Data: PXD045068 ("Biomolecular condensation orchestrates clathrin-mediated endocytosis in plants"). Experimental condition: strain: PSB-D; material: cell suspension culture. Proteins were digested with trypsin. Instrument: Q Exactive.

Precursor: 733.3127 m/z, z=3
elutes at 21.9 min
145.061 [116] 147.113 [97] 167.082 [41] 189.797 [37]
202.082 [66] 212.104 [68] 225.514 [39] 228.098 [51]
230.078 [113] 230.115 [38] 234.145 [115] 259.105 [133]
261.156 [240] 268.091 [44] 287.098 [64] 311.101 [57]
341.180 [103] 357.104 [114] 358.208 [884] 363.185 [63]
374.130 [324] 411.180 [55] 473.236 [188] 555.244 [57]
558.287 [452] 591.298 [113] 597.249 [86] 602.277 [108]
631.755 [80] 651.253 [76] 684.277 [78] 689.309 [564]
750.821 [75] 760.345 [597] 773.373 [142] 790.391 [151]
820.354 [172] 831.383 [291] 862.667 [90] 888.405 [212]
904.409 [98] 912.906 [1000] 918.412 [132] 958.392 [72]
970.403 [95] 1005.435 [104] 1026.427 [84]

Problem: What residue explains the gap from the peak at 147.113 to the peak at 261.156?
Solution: Spacing 114.043 -> asparagine (N), residue mass 114.043.

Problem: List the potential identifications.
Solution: SGNDPLDHQGGDSSAASEDPNK
P(correct): 0.99

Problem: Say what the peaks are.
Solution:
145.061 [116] [b2] 147.113 [97] [y1] 167.082 [41] [?] 189.797 [37] [?]
202.082 [66] [int. ND-CO] 212.104 [68] [int. PN] 225.514 [39] [?] 228.098 [51] [?]
230.078 [113] [int. ND] 230.115 [38] [int. SAA] 234.145 [115] [?] 259.105 [133] [b3]
261.156 [240] [y2] 268.091 [44] [?] 287.098 [64] [int. GND] 311.101 [57] [?]
341.180 [103] [y3-NH3] 357.104 [114] [b4-NH3] 358.208 [884] [y3] 363.185 [63] [?]
374.130 [324] [b4] 411.180 [55] [?] 473.236 [188] [y4] 555.244 [57] [?]
558.287 [452] [?] 591.298 [113] [?] 597.249 [86] [b12(2+)] 602.277 [108] [y5]
631.755 [80] [b13-H2O(2+)] 651.253 [76] [?] 684.277 [78] [b14(2+)] 689.309 [564] [y6]
750.821 [75] [?] 760.345 [597] [y7] 773.373 [142] [?] 790.391 [151] [?]
820.354 [172] [?] 831.383 [291] [y8] 862.667 [90] [?] 888.405 [212] [?]
904.409 [98] [?] 912.906 [1000] [y18(2+)] 918.412 [132] [y9] 958.392 [72] [?]
970.403 [95] [y19(2+)] 1005.435 [104] [y10] 1026.427 [84] [b21(2+)]

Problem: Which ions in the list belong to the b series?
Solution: b2, b3, b4, b12, b14 and b21.